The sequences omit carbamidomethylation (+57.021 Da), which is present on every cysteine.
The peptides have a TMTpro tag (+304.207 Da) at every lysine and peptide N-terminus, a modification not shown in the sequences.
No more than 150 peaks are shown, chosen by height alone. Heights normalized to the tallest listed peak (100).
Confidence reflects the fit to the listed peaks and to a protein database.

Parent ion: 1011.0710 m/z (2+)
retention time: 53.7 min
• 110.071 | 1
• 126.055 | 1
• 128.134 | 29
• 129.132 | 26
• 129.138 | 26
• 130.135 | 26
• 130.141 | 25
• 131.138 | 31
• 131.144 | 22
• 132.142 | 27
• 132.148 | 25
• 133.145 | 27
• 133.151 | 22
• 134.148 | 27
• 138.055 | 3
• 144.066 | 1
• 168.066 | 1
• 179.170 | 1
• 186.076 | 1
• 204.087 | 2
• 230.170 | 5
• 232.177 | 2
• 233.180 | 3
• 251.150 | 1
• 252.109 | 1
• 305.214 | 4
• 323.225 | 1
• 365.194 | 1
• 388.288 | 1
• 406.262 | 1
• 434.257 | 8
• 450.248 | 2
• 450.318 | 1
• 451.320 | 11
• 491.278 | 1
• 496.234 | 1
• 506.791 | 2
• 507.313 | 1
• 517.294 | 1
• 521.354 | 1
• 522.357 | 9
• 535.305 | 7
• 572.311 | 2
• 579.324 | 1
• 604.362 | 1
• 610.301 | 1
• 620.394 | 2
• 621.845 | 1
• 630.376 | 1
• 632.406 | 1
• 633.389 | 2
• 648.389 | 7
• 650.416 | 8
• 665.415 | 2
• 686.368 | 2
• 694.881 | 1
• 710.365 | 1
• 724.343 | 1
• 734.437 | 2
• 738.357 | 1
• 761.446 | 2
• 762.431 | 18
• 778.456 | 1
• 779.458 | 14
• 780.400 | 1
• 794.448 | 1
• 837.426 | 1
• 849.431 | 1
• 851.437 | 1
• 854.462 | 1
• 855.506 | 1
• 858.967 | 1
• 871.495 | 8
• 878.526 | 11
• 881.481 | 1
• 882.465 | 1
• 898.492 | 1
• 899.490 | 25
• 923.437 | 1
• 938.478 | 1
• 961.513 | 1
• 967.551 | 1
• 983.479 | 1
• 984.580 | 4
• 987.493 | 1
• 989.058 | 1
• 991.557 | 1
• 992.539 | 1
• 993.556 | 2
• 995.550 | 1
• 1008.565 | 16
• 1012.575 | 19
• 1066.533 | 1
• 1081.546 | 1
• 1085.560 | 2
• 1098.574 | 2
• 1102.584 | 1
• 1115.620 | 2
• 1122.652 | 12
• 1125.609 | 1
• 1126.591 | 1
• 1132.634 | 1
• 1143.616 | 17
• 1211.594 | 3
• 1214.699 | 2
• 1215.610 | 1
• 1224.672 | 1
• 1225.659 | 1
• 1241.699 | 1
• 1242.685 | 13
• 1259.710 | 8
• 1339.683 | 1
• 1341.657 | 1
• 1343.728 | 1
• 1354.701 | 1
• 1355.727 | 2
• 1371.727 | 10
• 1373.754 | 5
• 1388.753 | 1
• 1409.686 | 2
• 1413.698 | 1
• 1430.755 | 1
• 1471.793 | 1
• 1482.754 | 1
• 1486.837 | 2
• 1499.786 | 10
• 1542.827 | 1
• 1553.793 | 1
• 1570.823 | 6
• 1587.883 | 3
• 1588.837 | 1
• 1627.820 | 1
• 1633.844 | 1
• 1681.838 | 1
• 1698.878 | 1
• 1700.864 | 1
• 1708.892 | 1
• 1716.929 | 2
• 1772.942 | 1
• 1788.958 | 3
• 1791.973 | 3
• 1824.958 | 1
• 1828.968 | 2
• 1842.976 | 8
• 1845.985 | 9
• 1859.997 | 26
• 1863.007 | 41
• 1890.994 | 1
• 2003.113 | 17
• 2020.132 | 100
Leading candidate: ETLNHLMVEQAK
P(correct): 99%
Monoisotopic mass: 2020.1272 Da; Error: +0.1 ppm; Bond coverage: 11 of 11; Source protein: Unconventional myosin-Va (Myo5a, Q9QYF3)
Annotated peaks:
* 110.071 = imm(H)
* 128.134 = reporter
* 129.132 = reporter
* 129.138 = reporter
* 130.135 = reporter
* 130.141 = reporter
* 131.138 = reporter
* 131.144 = reporter
* 132.142 = reporter
* 132.148 = reporter
* 133.145 = reporter
* 133.151 = reporter
* 134.148 = reporter
* 251.150 = HL internal
* 252.109 = NH internal
* 305.214 = cleaved tag
* 365.194 = LNH internal
* 406.262 = a1+
* 434.257 = b1+
* 451.320 = y1+
* 496.234 = NHLM internal
* 506.791 = b6++
* 507.313 = a2+
* 517.294 = b2-H2O+
* 522.357 = y2+
* 535.305 = b2+
* 572.311 = b7++
* 620.394 = a3+
* 621.845 = b8++
* 630.376 = b3-H2O+
* 632.406 = y3-H2O+
* 633.389 = y3-NH3+
* 648.389 = b3+
* 650.416 = y3+
* 686.368 = b9++
* 734.437 = a4+
* 761.446 = y4-H2O+
* 762.431 = b4+
* 779.458 = y4+
* 794.448 = y11++
* 871.495 = a5+
* 878.526 = y5+
* 881.481 = b5-H2O+
* 882.465 = b5-NH3+
* 899.490 = b5+
* 991.557 = y6-H2O+
* 992.539 = y6-NH3+
* 995.550 = b6-NH3+
* 1115.620 = a7+
* 1122.652 = y7+
* 1125.609 = b7-H2O+
* 1126.591 = b7-NH3+
* 1143.616 = b7+
* 1224.672 = b8-H2O+
* 1225.659 = b8-NH3+
* 1241.699 = y8-H2O+
* 1242.685 = b8+
* 1259.710 = y8+
* 1343.728 = a9+
* 1354.701 = b9-NH3+
* 1371.727 = b9+
* 1373.754 = y9+
* 1471.793 = a10+
* 1482.754 = b10-NH3+
* 1486.837 = y10+
* 1499.786 = b10+
* 1542.827 = a11+
* 1553.793 = b11-NH3+
* 1570.823 = b11+
* 1587.883 = y11+

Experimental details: Organism: Rattus norvegicus. Digestion: trypsin. MS used: Q Exactive HF.